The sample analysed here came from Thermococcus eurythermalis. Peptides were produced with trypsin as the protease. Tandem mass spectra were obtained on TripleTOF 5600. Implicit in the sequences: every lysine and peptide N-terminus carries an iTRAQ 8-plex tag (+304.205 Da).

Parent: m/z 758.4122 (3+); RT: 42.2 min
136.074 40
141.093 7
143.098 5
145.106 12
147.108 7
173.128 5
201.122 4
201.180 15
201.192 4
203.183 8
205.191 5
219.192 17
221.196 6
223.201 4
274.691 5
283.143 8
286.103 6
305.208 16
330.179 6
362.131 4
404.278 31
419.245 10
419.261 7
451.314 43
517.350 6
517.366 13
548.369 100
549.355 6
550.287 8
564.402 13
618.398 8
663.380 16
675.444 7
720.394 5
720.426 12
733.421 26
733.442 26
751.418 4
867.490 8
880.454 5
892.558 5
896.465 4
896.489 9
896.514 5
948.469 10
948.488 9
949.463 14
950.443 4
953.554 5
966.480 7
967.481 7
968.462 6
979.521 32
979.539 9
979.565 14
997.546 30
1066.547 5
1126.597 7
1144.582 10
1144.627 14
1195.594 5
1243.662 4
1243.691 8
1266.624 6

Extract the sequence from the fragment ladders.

The precursor at m/z 758.4122 with charge 3+ has a neutral mass of 2272.215 Da.

y series read C-terminus first; origin at water plus a proton (19.018):
y1 451.314: +432.296 = K(+304.21)
y2 548.369: +97.055 = P
y4 720.426: +172.057 = possibly D + G
y5 867.490: +147.064 = F
Remaining mass between the last y ion and MH+: 1405.73 = a gap of unknown composition

b ladder as read from the N-terminus, with a proton (1.007) as the base:
b1 404.278: +403.271 = V with the terminal +304.21
b2 517.366: +113.088 = L/I
b4 733.442: +216.076 = possibly C + L/I, or D + T, or E + S
b5 896.514: +163.072 = Y
b6 997.546: +101.032 = T
b7 1144.627: +147.081 = F
b8 1243.691: +99.064 = V

The complement of y 867.490 lies 163.05 from b 1243.691: Y

Partial sequence: VL{216.076}YTFVYF{172.057}PK. Leu and Ile weigh the same, so both are written L.

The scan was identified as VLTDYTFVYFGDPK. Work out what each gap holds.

Gap 216.076 -> TD (216.075)
Gap 172.057 -> GD (172.048)
The whole peptide comes to 2272.224 Da, against 2272.215 measured.

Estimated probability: 99%
Peak identities:
- 136.074: imm(Y)
- 274.691: y2 2+
- 404.278: b1
- 451.314: y1
- 517.366: b2
- 548.369: y2
- 720.426: y4
- 733.442: b4
- 867.490: y5
- 896.514: b5
- 979.539: b6-H2O
- 997.546: b6
- 1126.597: b7-H2O
- 1144.627: b7
- 1243.691: b8